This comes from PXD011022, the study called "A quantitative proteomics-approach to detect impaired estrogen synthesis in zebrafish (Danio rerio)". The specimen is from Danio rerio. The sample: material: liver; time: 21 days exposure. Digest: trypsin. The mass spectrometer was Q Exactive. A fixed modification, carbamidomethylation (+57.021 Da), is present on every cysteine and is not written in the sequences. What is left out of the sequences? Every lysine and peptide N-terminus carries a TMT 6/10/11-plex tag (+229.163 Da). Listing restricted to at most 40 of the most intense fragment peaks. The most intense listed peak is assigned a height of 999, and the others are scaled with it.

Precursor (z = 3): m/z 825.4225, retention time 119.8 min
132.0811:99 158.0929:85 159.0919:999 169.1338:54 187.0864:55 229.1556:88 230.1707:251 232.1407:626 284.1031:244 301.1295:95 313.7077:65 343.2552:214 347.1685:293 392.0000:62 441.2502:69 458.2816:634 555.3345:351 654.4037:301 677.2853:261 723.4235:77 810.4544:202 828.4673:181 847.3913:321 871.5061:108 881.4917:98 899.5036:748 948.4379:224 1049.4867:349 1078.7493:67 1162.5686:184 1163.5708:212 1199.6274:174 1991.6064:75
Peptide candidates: {"LDPVSSAWNILTTGITNDDGR": "99%"}
Modifications: only the fixed ones
Formula: C104[13C]4H173N28[15N]O37
Explained intensity: 89%
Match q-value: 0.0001
Residues the ladder does not order: W8-N9, G14-I15, T16-D18, G20-R21
Explained peaks:
132.0811 99 ?
158.0929 85 y1-NH3
159.0919 999 Imm-W
169.1338 54 ?
187.0864 55 ?
229.1556 88 ?
230.1707 251 tag ion
232.1407 626 y2
284.1031 244 ?
301.1295 95 int. WN
313.7077 65 ?
343.2552 214 b1
347.1685 293 y3
392.0000 62 ?
441.2502 69 ?
458.2816 634 b2
555.3345 351 b3
654.4037 301 b4
677.2853 261 y6
723.4235 77 b5-H2O
810.4544 202 b6-H2O
828.4673 181 b6
847.3913 321 y8
871.5061 108 a7
881.4917 98 b7-H2O
899.5036 748 b7
948.4379 224 y9
1049.4867 349 y10
1078.7493 67 ?
1162.5686 184 y11
1163.5708 212 y11 isotope
1199.6274 174 b9
1991.6064 75 ?